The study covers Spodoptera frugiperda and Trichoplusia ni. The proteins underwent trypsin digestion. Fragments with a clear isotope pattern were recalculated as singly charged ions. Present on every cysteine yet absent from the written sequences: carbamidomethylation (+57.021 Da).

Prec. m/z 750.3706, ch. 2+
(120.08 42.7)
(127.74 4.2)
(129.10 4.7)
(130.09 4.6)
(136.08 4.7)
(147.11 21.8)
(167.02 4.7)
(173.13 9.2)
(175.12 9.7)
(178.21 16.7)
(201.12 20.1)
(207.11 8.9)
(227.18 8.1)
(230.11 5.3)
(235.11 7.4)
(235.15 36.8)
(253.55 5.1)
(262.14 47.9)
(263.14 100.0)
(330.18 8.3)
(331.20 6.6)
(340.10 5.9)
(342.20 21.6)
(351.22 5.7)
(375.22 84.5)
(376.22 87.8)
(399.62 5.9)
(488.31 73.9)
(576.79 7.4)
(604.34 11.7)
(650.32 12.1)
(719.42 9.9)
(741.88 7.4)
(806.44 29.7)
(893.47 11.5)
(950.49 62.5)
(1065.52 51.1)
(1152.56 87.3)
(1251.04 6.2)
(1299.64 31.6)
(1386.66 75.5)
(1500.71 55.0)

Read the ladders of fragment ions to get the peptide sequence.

With a charge of 2+, the precursor at m/z 750.3706 amounts to 1498.727 Da as a neutral molecule.

Reading from the C-terminal end, the y series starts at water plus a proton (19.018):
y1 147.11: +128.09 = K
y ion 719.42: +572.31 = unidentified residues
y ion 806.44: +87.02 = S
y ion 893.47: +87.03 = S
y ion 950.49: +57.02 = G
y ion 1065.52: +115.03 = D
y ion 1152.56: +87.04 = S
y ion 1299.64: +147.08 = F
y ion 1386.66: +87.02 = S
From the end of the y ladder to the whole peptide (MH+): 113.07 = L/I

What the steps support is LSFSDGSS(572.31 Da)K; they leave the rest open. I and L are not distinguished.

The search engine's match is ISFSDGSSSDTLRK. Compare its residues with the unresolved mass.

572.31 = SDTLR (calculated 572.292)
The peptide's calculated mass is 1498.726 Da.

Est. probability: 99%
Assignments: 147.11 [y1 +K]; 719.42 [y6]; 806.44 [y7 +S]; 893.47 [y8 +S]; 950.49 [y9 +G]; 1065.52 [y10 +D]; 1152.56 [y11 +S]; 576.79 [y11 2+]; 1299.64 [y12 +F]; 650.32 [y12 2+]; 1386.66 [y13 +S]; 201.12 [b2 +IS]; 129.10 [y1-H2O]; 130.09 [y1-NH3]; 330.18 [b3-H2O]; 173.13 [a2]; 741.88 [parent-NH3 2+]; 207.11 [internal SF-CO]; 235.11 [internal SF]; 120.08 [immonium F]